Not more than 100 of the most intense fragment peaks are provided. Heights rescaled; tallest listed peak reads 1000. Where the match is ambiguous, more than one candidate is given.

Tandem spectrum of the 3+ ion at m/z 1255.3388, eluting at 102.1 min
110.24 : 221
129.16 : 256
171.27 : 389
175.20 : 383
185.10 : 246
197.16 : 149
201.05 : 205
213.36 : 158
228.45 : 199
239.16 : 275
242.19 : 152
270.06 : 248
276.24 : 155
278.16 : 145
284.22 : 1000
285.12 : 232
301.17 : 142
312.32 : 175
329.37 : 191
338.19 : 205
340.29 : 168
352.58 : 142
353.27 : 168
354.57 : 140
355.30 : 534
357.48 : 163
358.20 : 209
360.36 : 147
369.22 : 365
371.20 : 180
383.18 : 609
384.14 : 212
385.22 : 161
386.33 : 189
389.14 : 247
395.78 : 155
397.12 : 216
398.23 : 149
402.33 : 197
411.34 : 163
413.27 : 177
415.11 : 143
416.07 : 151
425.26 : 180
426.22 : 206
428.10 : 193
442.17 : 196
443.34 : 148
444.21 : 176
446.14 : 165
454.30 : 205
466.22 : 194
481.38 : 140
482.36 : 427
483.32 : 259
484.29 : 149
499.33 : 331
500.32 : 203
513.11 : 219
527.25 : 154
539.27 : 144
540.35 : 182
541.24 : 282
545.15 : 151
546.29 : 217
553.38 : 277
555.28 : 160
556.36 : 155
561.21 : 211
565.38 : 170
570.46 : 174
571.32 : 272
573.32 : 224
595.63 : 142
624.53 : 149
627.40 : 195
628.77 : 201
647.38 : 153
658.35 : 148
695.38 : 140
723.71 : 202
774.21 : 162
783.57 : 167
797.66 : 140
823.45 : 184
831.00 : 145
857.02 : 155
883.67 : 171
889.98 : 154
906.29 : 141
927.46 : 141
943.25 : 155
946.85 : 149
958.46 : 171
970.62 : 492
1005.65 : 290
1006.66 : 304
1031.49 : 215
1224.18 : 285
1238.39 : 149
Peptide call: VALVVTSTTGQGDLPDSIAPLFHGIKDTVGFQPNLR 0.90
Elemental formula: C169H271N45O52
Precursor error: +0.0 ppm
Matched intensity: 24%
Cleavages seen: 10 of 35
Residues whose order the peaks leave open: V1-A2, T6-I18, A19-D27, T28-F31, N34-L35
Labelled peaks: 175.20: y1+, 402.33: y3+, 499.33: y4+, 627.40: y5+, 1031.49: y9+, 1005.65: y18++, 171.27: b2+, 284.22: b3+, 383.18: b4+, 482.36: b5+, 565.38: b6-H2O+, 355.30: a4+, 110.24: imm(H), 384.14: b4+ isotope

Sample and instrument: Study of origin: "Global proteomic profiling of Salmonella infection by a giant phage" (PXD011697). In terms of species, the sample is from Salmonella phage SPN3US. The sample: material: cells; medium: M9CA medium with glucose. enzyme=trypsin. Source instrument: Orbitrap Fusion Lumos. Fragment masses are of low resolution, good to about 0.5 m/z.